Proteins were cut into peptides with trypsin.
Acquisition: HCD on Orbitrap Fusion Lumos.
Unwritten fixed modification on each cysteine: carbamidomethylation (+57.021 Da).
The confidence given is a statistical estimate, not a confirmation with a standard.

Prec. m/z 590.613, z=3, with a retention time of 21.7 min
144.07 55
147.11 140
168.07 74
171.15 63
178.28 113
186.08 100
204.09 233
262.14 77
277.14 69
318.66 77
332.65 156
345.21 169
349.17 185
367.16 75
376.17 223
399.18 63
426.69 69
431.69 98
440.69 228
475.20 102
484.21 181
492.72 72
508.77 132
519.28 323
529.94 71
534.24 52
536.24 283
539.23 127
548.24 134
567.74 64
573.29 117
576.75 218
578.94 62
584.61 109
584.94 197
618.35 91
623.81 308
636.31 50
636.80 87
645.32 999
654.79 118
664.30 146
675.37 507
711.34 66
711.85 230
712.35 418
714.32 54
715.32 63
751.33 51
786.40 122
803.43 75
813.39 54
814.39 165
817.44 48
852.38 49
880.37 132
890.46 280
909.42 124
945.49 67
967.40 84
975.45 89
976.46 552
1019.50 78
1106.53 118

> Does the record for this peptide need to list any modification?
Yes. What should be reported: cyclisation to pyroglutamate on the N-terminus.

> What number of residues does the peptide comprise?
A total of 16 residues.

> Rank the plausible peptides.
{"(pyro)-QMRHQSESQGVGLSDK": 0.99}

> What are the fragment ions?
y1+ = 147.11 | y2+ = 262.14 | b5++ = 332.65 | y3+ = 349.17 | b6-H2O++ = 367.16 | b6++ = 376.17 | b3+ = 399.18 | b7-H2O++ = 431.69 | b7++ = 440.69 | b8-H2O++ = 475.20 | b8++ = 484.21 | y5+ = 519.28 | b4+ = 536.24 | b9-H2O++ = 539.23 | b9++ = 548.24 | b10-H2O++ = 567.74 | b10++ = 576.75 | precursor-H2O+++ = 584.61 | precursor-NH3+++ = 584.94 | y6+ = 618.35 | b12++ = 654.79 | b5+ = 664.30 | y7+ = 675.37 | b6+ = 751.33 | y8-NH3+ = 786.40 | y8+ = 803.43 | a7+ = 852.38 | b7+ = 880.37 | y9+ = 890.46 | b8+ = 967.40 | y10+ = 1019.50 | y11+ = 1106.53

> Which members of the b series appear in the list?
b3, b4, b5, b6, b7, b8, b9, b10 and b12.

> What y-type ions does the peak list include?
y1, y2, y3, y5, y6, y7, y8, y9, y10 and y11.

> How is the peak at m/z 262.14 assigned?
m/z 262.14 is identified as y2+, representing the last 2 residues (DK), charge 1+.